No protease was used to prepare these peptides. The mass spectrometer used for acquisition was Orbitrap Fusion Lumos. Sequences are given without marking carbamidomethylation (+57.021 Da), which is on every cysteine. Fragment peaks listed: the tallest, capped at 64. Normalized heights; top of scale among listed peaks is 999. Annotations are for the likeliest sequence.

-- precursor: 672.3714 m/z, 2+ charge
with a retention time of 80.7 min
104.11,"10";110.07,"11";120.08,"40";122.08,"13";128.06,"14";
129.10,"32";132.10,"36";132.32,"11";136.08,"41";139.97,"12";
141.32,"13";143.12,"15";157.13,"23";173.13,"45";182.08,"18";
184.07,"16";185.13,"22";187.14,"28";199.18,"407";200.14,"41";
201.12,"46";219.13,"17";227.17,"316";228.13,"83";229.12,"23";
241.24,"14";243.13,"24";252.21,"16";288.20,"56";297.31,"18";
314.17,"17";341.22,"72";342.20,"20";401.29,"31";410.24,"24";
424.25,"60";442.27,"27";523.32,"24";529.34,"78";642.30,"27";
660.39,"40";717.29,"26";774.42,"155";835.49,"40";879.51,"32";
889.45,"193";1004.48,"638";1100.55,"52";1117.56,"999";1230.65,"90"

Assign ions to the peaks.
1117.56 y9, 1004.48 y8, 199.18 a2, 227.17 b2, 889.45 y7, 774.42 y6, 1230.65 y10, 529.34 y4, 288.20 y2, 201.12 LD-CO internal, 660.39 y5, 132.10 y1, 401.29 y3, 229.12 LD internal, 342.20 LLD internal

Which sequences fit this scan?
1) ILLDDNMQIRL 99%